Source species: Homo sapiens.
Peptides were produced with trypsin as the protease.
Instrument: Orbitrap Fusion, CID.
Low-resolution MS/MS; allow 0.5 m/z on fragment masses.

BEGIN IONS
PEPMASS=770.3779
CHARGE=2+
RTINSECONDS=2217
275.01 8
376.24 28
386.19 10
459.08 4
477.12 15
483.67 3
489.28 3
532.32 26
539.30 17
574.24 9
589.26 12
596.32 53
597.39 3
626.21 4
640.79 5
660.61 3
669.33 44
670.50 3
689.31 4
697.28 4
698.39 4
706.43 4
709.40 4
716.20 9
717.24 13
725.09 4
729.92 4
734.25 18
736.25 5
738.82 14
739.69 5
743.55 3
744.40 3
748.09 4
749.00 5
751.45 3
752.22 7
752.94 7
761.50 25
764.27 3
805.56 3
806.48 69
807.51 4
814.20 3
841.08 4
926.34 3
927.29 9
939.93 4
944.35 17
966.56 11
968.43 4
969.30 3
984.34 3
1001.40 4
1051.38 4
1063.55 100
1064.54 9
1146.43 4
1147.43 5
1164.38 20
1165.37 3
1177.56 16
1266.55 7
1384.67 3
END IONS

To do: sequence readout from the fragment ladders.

From precursor m/z 770.3779 and charge 2+, the neutral mass comes to 1538.741 Da.

For the y series, read from the C-terminus and start from water plus a proton (19.018):
y1 376.24: +357.22 = K(+229.16)
y2 539.30: +163.06 = Y
y3 596.32: +57.02 = G
y4 709.40: +113.08 = L/I
y5 806.48: +97.08 = P
y6 966.56: +160.08 = C(+57.02)
y7 1063.55: +96.99 = P
y8 1177.56: +114.01 = N
From the last y ion up to MH+: 362.19 = a stretch that the mass alone does not identify

For the b series, read from the N-terminus and start from a proton (1.007):
b? 477.12: +476.11 = a stretch that the mass alone does not identify
b? 574.24: +97.12 = P
b? 734.25: +160.01 = C(+57.02)
b? 944.35: +210.10 = a gap consistent with L/I + P
b? 1001.40: +57.05 = G
b? 1164.38: +162.98 = Y
MH+ minus water minus the last b ion: 357.36 = K(+229.16)

From these steps alone: {362.19}NPC[Carbamidomethyl]PLGYK[TMT6plex]. Read L as L or I.

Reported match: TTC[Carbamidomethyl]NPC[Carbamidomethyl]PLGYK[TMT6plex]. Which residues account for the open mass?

TTC[Carbamidomethyl] weighs 362.126, for the gap of 362.19.
Total: 1538.742 Da calculated, 1538.741 Da from the precursor.

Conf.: 99%
Fragment assignments:
376.24 y1
459.08 b4-H2O
477.12 b4
532.32 y7^2
539.30 y2
574.24 b5
589.26 y8^2
596.32 y3
597.39 y3 isotope
669.33 y9^2
709.40 y4
716.20 b6-H2O
717.24 b6-NH3
734.25 b6
761.50 prec-H2O^2
806.48 y5
807.51 y5 isotope
814.20 b7-NH3
926.34 b8-H2O
927.29 b8-NH3
944.35 b8
966.56 y6
984.34 b9-NH3
1001.40 b9
1063.55 y7
1064.54 y7 isotope
1146.43 b10-H2O
1147.43 b10-NH3
1164.38 b10
1165.37 b10 isotope
1177.56 y8